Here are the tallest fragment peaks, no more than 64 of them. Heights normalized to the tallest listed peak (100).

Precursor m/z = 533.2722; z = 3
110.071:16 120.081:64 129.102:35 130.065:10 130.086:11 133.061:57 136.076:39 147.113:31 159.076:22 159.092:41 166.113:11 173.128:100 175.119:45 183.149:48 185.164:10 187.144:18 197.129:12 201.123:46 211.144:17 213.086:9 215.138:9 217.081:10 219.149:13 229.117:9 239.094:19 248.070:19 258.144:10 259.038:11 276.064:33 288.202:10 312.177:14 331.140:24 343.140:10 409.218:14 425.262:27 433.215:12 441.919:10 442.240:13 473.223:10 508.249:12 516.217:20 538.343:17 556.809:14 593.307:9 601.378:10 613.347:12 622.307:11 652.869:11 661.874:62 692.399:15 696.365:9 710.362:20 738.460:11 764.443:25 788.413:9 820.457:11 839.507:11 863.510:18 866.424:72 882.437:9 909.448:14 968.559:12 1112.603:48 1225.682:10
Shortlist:
* DC[+57.0215]PIGSETSLIIHR - almost certain, 99%
Modified residues: carbamidomethylation on C2 | Monoisotopic mass: 1596.7930 Da | Share of listed intensity explained: 27% | Cleavages seen: 10 of 13 | Source protein: Membrane-associated guanylate kinase, WW and PDZ domain-containing protein 2 (MAGI2, Q86UL8) | Protein positions: 668-681 | Observed mass: 1596.795 Da | Stretches of unproven order: D1-C2, G5-S6, S9-L10
Fragment assignments:
110.071 16 imm. H
120.081 64 ?
129.102 35 ?
130.065 10 ?
130.086 11 ?
133.061 57 ?
136.076 39 ?
147.113 31 ?
159.076 22 ?
159.092 41 ?
166.113 11 ?
173.128 100 ?
175.119 45 y1
183.149 48 ?
185.164 10 ?
187.144 18 ?
197.129 12 ?
201.123 46 ?
211.144 17 ?
213.086 9 ?
215.138 9 ?
217.081 10 ?
219.149 13 ?
229.117 9 ?
239.094 19 ?
248.070 19 a2
258.144 10 internal IGS
259.038 11 ?
276.064 33 b2
288.202 10 ?
312.177 14 y2
331.140 24 ?
343.140 10 ?
409.218 14 ?
425.262 27 y3
433.215 12 ?
441.919 10 ?
442.240 13 ?
473.223 10 ?
508.249 12 ?
516.217 20 ?
538.343 17 y4
556.809 14 y10++
593.307 9 ?
601.378 10 ?
613.347 12 y11++
622.307 11 ?
652.869 11 y12-H2O++
661.874 62 y12++
692.399 15 ?
696.365 9 ?
710.362 20 ?
738.460 11 y6
764.443 25 ?
788.413 9 ?
820.457 11 ?
839.507 11 y7
863.510 18 ?
866.424 72 ?
882.437 9 ?
909.448 14 ?
968.559 12 y8
1112.603 48 y10
1225.682 10 y11

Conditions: The sample derives from Homo sapiens. Experimental condition: material: laser-microdissected glomeruli from FFPE kidney allograft biopsy. Digestion protease: trypsin. The mass spectrometer used for acquisition was Orbitrap Fusion Lumos.